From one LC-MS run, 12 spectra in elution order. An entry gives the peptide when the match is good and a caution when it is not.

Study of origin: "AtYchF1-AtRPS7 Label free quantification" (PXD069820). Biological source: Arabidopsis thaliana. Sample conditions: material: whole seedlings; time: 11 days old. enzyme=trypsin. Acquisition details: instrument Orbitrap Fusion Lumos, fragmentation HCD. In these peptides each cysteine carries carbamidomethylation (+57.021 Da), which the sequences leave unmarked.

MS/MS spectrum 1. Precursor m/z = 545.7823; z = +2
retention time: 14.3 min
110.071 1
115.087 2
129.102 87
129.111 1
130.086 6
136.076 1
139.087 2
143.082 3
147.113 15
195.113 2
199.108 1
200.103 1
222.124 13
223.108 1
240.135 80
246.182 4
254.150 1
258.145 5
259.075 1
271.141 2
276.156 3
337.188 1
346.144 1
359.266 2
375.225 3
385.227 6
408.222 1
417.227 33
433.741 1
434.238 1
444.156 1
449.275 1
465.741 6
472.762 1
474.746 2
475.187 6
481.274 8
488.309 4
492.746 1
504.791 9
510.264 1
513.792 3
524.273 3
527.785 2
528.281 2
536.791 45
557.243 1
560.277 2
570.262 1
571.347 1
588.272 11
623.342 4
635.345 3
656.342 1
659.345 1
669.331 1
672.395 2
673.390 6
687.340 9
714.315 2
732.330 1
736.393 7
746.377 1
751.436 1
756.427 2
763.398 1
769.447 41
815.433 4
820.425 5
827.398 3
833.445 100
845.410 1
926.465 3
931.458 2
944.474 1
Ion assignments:
147.113: y1 +K
276.156: y2 +E
375.225: y3 +V
488.309: y4 +I
673.390: y6 +GQ
820.425: y7 +M(+15.99)
474.746: y8²⁺ +Q
510.264: y9²⁺ +A
143.082: b2 +AA
271.141: b3 +Q
129.102: y1-H2O
130.086: y1-NH3
258.145: y2-H2O
756.427: y7-CH4SO
931.458: y8-NH3
465.741: y8-H2O²⁺
115.087: a2
Candidate: AAQM(+15.99)GQIVEK - 90%
Theoretical neutral mass: 1089.5488 Da
Share of listed intensity explained: 26%
Bonds covered: 8 of 9
Precursor neutral mass: 1089.550 Da
Further peaks fit a co-eluting peptide: EKPTM(+15.99)ELVK [z=2] - y2 246.182, y3 359.266, y5 635.345, b6 732.330, y6 736.393, y7 833.445, b7 845.410, b8 944.474

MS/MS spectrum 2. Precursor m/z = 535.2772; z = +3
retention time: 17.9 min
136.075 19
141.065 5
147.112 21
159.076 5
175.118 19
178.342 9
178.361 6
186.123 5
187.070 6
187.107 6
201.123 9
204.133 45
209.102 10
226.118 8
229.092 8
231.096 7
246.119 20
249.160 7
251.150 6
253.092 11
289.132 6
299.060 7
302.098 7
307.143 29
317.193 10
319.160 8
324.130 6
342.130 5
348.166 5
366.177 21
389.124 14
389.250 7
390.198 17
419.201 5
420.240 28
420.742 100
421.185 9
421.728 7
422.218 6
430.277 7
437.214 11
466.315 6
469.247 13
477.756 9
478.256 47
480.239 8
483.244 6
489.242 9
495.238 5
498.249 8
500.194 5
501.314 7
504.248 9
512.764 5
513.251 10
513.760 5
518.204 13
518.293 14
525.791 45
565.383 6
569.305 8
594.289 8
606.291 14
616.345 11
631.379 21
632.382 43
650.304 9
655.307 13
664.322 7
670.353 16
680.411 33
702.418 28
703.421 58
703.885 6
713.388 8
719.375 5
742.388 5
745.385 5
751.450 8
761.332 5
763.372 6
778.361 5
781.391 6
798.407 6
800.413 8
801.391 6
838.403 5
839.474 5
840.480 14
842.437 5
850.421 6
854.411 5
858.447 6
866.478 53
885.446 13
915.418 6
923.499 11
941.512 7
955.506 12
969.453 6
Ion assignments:
147.112: y1 +K
569.305: y5
670.353: y6 +T
798.407: y7 +Q
885.446: y8 +S
606.291: b6
719.375: b7 +L
781.391: y7-NH3
226.118: b2-H2O
Candidate: DKTGGFLSQTGEHVK - 90%
Theoretical neutral mass: 1602.8002 Da
Share of listed intensity explained: 8%
Bonds covered: 6 of 14
Precursor neutral mass: 1602.810 Da
Further peaks fit a co-eluting peptide: RLPVVDADGK [z=2] - y2 204.133, y3 319.160, y4 390.198, b4 466.315, b5 565.383, b6 680.411, b7 751.450, y8 800.413, b8 866.478, b9 923.499

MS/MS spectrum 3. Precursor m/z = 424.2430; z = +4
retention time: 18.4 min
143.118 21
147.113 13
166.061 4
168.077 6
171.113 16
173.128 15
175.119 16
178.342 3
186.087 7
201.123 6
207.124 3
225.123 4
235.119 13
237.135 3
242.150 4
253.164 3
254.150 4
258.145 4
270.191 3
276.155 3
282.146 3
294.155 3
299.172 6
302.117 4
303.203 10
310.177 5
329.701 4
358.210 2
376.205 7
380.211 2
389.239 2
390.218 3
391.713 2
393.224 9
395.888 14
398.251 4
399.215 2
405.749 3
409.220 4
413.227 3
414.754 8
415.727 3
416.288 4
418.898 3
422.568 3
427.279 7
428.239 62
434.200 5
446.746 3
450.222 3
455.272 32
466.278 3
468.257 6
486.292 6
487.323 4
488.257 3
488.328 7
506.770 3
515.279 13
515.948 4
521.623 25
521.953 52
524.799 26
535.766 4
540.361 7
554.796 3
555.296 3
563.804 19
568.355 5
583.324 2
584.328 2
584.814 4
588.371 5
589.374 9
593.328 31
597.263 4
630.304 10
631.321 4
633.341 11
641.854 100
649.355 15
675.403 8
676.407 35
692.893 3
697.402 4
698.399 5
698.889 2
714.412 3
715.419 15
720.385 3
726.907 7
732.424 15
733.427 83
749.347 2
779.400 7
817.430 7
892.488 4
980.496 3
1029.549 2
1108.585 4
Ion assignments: -
Candidate: unknown
Precursor neutral mass: 1692.943 Da
Several fragments fit a peptide of similar m/z: LGSTAIGVK [z=2] - y1 147.113, b2 171.113, b3 258.145, y3 303.203, y4 416.288, y5 487.323, y6 588.371, y7 675.403, y8 732.424

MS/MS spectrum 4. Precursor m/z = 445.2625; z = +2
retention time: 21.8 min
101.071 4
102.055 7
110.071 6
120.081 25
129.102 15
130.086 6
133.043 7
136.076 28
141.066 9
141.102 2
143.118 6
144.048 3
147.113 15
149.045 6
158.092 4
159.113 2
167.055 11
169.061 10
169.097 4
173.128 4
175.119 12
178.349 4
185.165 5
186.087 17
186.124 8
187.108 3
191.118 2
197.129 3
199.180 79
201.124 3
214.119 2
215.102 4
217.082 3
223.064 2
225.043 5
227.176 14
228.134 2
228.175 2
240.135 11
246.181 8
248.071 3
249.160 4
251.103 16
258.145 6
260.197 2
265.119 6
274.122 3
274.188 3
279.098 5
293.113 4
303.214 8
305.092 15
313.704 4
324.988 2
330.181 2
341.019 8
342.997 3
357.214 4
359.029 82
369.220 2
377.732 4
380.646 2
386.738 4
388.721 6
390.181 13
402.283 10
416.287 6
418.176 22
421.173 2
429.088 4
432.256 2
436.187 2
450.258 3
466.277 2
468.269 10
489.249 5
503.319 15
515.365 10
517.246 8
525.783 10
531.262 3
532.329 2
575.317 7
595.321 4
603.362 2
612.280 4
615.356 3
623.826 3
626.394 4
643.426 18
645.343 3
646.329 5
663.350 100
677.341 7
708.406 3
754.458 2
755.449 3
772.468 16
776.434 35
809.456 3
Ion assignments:
147.113: y1 +K
246.181: y2 +V
416.287: y4 +GL
503.319: y5 +S
663.350: y6 +C
776.434: y7 +I
388.721: y7²⁺
227.176: b2 +II
531.262: b5 +CSG
129.102: y1-H2O
130.086: y1-NH3
645.343: y6-H2O
646.329: y6-NH3
199.180: a2
240.135: internal SGL-H2O
258.145: internal SGL
305.092: internal CSG
357.214: internal SGLV
418.176: internal ICSG
133.043: immonium C(cam)
Candidate: IICSGLVK - 99%
Theoretical neutral mass: 888.5103 Da
Share of listed intensity explained: 41%
Bonds covered: 7 of 7
Species: Arabidopsis thaliana
Precursor neutral mass: 888.510 Da
Further peaks fit a co-eluting peptide: FAVDEHNKNENLTLEYKR [z=5] - y1 175.119, y2 303.214, y3 466.277, y4 595.321, y5 708.406, y6 809.456

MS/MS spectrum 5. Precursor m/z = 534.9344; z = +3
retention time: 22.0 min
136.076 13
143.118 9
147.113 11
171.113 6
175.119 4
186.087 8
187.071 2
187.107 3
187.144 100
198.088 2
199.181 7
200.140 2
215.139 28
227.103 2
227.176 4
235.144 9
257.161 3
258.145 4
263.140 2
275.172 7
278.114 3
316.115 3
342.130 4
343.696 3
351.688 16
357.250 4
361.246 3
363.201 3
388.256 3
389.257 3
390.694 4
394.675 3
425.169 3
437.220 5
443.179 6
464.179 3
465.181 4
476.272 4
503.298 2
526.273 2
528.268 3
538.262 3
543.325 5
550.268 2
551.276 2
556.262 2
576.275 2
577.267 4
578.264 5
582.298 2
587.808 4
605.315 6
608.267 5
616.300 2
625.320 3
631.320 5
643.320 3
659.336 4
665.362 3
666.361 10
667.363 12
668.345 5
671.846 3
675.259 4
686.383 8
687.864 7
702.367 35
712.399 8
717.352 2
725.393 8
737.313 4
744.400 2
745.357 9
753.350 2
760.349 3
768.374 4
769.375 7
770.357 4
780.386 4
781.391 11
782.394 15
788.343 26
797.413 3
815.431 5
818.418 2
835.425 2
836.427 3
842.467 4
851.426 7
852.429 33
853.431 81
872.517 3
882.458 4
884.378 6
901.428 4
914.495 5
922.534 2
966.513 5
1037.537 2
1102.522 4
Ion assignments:
147.113: y1 +K
361.246: y3 +TI
476.272: y4 +D
605.315: y5 +E
702.367: y6 +P
351.688: y6²⁺
1102.522: y10
659.336: y12²⁺ +SK
745.357: y14²⁺ +GD
171.113: b2 +LG
788.343: b8
394.675: b8²⁺
901.428: b9 +I
143.118: a2
258.145: a3
760.349: a8
Candidate: LGDSKGDDIPEDTIK - 99%
Theoretical neutral mass: 1601.7784 Da
Share of listed intensity explained: 20%
Bonds covered: 10 of 14
Species: Arabidopsis thaliana
Precursor neutral mass: 1601.781 Da

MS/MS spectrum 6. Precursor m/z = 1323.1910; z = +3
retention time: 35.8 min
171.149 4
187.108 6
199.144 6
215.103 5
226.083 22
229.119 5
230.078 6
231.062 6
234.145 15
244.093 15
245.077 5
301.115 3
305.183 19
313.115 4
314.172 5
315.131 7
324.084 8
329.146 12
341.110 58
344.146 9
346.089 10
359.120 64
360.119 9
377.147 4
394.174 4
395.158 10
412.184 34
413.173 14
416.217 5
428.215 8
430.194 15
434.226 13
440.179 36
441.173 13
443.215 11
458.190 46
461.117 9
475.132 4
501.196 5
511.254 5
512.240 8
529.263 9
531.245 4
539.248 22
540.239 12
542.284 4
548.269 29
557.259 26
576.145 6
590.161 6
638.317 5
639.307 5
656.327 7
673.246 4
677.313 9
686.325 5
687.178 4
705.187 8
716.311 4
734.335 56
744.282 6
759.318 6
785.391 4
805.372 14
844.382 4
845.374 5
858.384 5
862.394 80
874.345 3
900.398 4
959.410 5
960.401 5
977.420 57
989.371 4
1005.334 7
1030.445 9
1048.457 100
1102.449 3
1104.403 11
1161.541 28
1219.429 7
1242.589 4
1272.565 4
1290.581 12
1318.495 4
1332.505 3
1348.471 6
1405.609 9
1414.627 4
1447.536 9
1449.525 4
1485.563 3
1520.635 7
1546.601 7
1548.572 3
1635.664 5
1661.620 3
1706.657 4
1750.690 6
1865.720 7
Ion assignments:
234.145: y2 +SK
305.183: y3 +A
434.226: y4 +E
548.269: y5 +N
677.313: y6 +E
734.335: y7 +G
805.372: y8 +A
862.394: y9 +G
977.420: y10 +D
1048.457: y11 +A
1161.541: y12 +I
1290.581: y13 +E
1405.609: y14 +D
1520.635: y15 +D
1635.664: y16 +D
1750.690: y17 +D
1865.720: y18 +D
244.093: b2 +EN
359.120: b3 +D
458.190: b4 +V
557.259: b5 +V
656.327: b6 +V
900.398: b8 +ED
1242.589: b11 +VKD
1414.627: b13 +GD
416.217: y4-H2O
531.245: y5-NH3
844.382: y9-H2O
845.374: y9-NH3
959.410: y10-H2O
960.401: y10-NH3
1030.445: y11-H2O
1272.565: y13-H2O
226.083: b2-H2O
341.110: b3-H2O
440.179: b4-H2O
539.248: b5-H2O
638.317: b6-H2O
639.307: b6-NH3
430.194: a4
529.263: a5
171.149: internal VV-CO
187.108: internal DV-CO
199.144: internal VV
215.103: internal DV
229.119: internal VE
230.078: internal ND
231.062: internal DD
245.077: internal ED
301.115: internal GEN
314.172: internal DVV
315.131: internal NEA
329.146: internal NDV
344.146: internal VED
346.089: internal DDD
428.215: internal NDVV
443.215: internal VVED
461.117: internal DDDD
475.132: internal DEDD
Candidate: ENDVVVEDVKDGDEDDDDVDDDDDEIADGAGENEASK - 99%
Theoretical neutral mass: 3966.5530 Da
Share of listed intensity explained: 78%
Bonds covered: 25 of 36
Species: Arabidopsis thaliana
Precursor neutral mass: 3966.551 Da

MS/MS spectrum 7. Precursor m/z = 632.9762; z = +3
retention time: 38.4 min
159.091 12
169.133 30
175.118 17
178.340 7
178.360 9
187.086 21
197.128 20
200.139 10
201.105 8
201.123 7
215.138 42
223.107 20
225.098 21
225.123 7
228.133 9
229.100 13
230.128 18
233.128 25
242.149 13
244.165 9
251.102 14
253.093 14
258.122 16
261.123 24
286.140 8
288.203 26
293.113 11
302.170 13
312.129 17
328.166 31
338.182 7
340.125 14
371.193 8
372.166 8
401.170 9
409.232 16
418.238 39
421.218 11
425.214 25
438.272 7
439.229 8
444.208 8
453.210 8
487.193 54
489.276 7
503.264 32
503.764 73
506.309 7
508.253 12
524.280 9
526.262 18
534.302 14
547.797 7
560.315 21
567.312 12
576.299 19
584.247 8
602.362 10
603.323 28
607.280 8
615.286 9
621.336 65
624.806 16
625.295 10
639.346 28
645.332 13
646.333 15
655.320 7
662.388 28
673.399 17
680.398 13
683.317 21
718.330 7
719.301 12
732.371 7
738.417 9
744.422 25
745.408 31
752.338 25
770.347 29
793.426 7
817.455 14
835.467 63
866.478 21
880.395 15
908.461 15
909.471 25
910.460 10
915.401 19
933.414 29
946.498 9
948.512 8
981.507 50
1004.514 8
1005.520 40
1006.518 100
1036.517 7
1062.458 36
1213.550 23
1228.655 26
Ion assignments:
215.138: y2 +PV
302.170: y3 +S
439.229: y4 +H
526.262: y5 +S
639.346: y6 +I
738.417: y7 +V
835.467: y8 +P
418.238: y8²⁺
372.166: b3 +FSH
487.193: b4 +D
584.247: b5 +P
683.317: b6 +V
770.347: b7 +S
933.414: b8 +Y
1062.458: b9 +E
197.128: y2-H2O
421.218: y4-H2O
508.253: y5-H2O
621.336: y6-H2O
817.455: y8-H2O
409.232: y8-H2O²⁺
946.498: y9-H2O
752.338: b7-H2O
915.401: b8-H2O
655.320: a6
312.129: internal SHS
338.182: internal ISH
340.125: internal SHD
425.214: internal ISHS
534.302: internal PVISH
Candidate: FSHDPVSYEPVISHSPV - 99%
Theoretical neutral mass: 1895.9054 Da
Share of listed intensity explained: 36%
Bonds covered: 13 of 16
Precursor neutral mass: 1895.907 Da
Further peaks fit a co-eluting peptide: DGIDWLEYKK [z=2] - b3 286.140, y3 438.272, y4 567.312, y5 680.398, y6 866.478, y7 981.507

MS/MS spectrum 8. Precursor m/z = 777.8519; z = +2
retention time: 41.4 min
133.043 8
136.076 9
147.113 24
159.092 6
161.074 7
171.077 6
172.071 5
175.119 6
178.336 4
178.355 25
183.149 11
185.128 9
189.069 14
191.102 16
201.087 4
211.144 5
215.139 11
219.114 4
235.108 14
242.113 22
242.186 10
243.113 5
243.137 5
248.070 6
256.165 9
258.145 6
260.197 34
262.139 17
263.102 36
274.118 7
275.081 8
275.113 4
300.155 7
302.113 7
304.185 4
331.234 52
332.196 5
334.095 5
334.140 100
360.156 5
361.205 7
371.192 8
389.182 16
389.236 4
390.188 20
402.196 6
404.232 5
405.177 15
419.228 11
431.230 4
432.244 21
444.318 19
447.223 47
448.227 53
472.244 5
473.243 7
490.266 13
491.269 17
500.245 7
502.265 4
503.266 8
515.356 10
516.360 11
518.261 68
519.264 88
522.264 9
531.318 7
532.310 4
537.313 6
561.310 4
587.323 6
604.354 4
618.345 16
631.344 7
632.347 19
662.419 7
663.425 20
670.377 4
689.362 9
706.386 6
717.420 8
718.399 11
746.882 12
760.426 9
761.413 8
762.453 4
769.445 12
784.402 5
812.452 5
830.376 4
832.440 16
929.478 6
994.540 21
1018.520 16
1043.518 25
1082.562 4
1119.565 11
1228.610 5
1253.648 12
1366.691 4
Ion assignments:
147.113: y1 +K
262.139: y2 +D
361.205: y3 +V
432.244: y4 +A
531.318: y5 +V
618.345: y6 +S
717.420: y7 +V
832.440: y8 +D
1018.520: y9 +W
1119.565: y10 +T
189.069: b2 +GM
161.074: a2
133.043: immonium C(cam)
159.092: immonium W
Candidate: GMSCTWDVSVAVDK - 90%
Theoretical neutral mass: 1553.6854 Da
Share of listed intensity explained: 13%
Bonds covered: 11 of 13
Precursor neutral mass: 1553.689 Da

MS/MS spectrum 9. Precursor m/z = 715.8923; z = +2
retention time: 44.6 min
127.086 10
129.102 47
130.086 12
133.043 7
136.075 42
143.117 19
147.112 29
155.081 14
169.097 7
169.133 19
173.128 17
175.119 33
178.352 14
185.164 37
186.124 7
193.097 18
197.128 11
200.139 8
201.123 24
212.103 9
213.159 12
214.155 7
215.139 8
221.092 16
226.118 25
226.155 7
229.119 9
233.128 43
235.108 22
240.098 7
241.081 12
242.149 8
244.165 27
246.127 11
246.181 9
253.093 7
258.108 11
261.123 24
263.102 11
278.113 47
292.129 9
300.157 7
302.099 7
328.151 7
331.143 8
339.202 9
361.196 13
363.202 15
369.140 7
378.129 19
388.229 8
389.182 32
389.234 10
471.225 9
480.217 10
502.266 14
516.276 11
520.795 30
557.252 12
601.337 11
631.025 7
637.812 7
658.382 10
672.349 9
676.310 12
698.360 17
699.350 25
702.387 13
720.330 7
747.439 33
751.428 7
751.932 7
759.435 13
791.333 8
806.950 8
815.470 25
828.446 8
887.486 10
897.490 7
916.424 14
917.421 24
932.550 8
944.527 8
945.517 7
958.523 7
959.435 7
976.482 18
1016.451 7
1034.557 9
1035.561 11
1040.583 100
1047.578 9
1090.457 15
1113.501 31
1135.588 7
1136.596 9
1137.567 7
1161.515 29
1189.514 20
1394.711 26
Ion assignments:
175.119: y1 +R
702.387: y7
815.470: y8 +L
1040.583: y10 +PQ
520.795: y10²⁺
221.092: b2 +GY
278.113: b3 +G
193.097: a2
339.202: internal IPQ
136.075: immonium Y
Candidate: GYGIPQLNSAIAAR - 90%
Theoretical neutral mass: 1429.7678 Da
Share of listed intensity explained: 21%
Bonds covered: 6 of 13
Precursor neutral mass: 1429.770 Da

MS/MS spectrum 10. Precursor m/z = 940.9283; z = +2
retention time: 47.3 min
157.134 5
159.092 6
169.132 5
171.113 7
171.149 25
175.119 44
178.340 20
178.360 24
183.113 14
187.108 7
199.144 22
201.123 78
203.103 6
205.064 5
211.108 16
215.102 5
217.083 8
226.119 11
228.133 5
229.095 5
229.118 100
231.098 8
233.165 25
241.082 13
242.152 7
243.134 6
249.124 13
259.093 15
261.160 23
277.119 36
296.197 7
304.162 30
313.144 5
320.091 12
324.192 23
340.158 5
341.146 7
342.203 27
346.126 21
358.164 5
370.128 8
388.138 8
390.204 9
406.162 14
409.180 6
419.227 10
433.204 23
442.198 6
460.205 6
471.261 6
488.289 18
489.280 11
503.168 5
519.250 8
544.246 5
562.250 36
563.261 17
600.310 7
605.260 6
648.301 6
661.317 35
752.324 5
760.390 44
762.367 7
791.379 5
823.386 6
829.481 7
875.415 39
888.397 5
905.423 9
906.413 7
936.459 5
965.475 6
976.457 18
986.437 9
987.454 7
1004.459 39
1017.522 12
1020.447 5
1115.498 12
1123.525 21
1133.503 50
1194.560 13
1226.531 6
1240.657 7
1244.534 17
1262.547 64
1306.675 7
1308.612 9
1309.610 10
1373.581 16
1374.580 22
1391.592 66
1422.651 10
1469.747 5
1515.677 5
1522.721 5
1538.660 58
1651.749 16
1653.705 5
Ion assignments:
175.119: y1 +R
304.162: y2 +E
433.204: y3 +E
562.250: y4 +E
661.317: y5 +V
760.390: y6 +V
875.415: y7 +D
1004.459: y8 +E
1133.503: y9 +E
1262.547: y10 +E
1391.592: y11 +E
1538.660: y12 +F
1651.749: y13 +L
229.118: b2 +EV
342.203: b3 +L
489.280: b4 +F
544.246: y4-H2O
986.437: y8-H2O
1115.498: y9-H2O
1244.534: y10-H2O
1373.581: y11-H2O
1374.580: y11-NH3
211.108: b2-H2O
324.192: b3-H2O
471.261: b4-H2O
600.310: b5-H2O
201.123: a2
171.149: internal VV-CO
187.108: internal DV-CO
199.144: internal VV
215.102: internal DV
231.098: internal EE-CO
233.165: internal LF-CO
241.082: internal EE-H2O
249.124: internal FE-CO
259.093: internal EE
261.160: internal LF
277.119: internal FE
358.164: internal VEE
370.128: internal EEE-H2O
388.138: internal EEE
390.204: internal LFE
406.162: internal FEE
503.168: internal EEED
519.250: internal LFEE
Candidate: EVLFEEEEDVVEEER picked at isotope +1 - 90%
Theoretical neutral mass: 1878.8371 Da
Share of listed intensity explained: 71%
Bonds covered: 13 of 14
Precursor neutral mass: 1879.842 Da (M+1 peak)

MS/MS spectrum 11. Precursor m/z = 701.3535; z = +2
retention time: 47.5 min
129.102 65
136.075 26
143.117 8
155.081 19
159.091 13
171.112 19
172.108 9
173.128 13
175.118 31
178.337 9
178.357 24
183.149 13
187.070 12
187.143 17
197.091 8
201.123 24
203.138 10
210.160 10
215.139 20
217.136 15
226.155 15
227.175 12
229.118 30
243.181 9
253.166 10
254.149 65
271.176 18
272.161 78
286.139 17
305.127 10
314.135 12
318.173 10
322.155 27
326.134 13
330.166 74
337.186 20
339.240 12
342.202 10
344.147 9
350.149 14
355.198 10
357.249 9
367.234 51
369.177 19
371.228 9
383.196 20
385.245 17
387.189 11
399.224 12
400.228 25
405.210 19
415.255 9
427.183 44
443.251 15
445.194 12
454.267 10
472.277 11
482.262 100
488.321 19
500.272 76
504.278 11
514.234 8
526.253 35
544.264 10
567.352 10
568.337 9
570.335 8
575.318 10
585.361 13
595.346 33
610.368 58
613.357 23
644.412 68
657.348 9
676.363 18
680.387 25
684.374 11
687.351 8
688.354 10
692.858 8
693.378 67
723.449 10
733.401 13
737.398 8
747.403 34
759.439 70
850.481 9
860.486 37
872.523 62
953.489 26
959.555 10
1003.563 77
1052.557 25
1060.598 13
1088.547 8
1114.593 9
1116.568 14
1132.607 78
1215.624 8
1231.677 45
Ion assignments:
175.118: y1 +R
400.228: y3 +QP
570.335: y5 +GI
733.401: y6 +Y
953.489: y8 +GY
1052.557: y9 +V
1215.624: y10 +Y
350.149: b2 +WY
383.196: y3-NH3
322.155: a2
136.075: immonium Y
159.091: immonium W
Candidate: WYVGYYGIQPR - 90%
Theoretical neutral mass: 1400.6877 Da
Share of listed intensity explained: 10%
Bonds covered: 7 of 10
Species: Arabidopsis thaliana
Precursor neutral mass: 1400.692 Da

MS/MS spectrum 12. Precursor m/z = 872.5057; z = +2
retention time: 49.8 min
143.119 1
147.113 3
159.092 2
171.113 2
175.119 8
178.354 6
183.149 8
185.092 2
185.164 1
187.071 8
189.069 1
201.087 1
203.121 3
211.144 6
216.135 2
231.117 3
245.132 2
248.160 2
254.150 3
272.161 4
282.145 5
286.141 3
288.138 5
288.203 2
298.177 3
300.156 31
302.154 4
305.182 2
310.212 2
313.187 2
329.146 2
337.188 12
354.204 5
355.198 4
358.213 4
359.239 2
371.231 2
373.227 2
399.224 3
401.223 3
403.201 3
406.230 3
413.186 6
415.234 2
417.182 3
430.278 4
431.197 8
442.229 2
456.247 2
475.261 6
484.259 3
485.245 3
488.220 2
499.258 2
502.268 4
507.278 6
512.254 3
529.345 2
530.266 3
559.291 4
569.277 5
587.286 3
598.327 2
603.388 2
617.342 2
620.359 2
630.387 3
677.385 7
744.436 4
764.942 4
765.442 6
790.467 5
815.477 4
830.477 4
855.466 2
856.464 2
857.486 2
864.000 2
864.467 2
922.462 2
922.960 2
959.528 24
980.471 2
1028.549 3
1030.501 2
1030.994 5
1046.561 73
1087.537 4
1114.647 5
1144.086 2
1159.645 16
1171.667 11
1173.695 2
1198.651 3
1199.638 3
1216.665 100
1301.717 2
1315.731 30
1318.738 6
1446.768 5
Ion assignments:
147.113: y1 +K
248.160: y2 +T
305.182: y3 +G
406.230: y4 +T
507.278: y5 +T
620.359: y6 +I
677.385: y7 +G
790.467: y8 +L
1114.647: y11 +PNL
1171.667: y12 +G
1318.738: y13 +F
764.942: y15²⁺ +PL
216.135: b2 +KS
313.187: b3 +P
1301.717: y13-NH3
765.442: y15²⁺ 13C
Candidate: KSPLFGPNLLGITTGTK - 90%
Theoretical neutral mass: 1742.9931 Da
Share of listed intensity explained: 11%
Bonds covered: 13 of 16
Precursor neutral mass: 1742.997 Da
Further peaks fit a co-eluting peptide: EGLMVGISSGANTVAAIR [z=2] - y1 175.119, b2 187.071, y2 288.203, b3 300.156, y3 359.239, y4 430.278, b4 431.197, y5 529.345, b5 530.266, b6 587.286, y7 744.436, y8 815.477, y10 959.528, y11 1046.561, y12 1159.645, y13 1216.665, y14 1315.731, y15 1446.768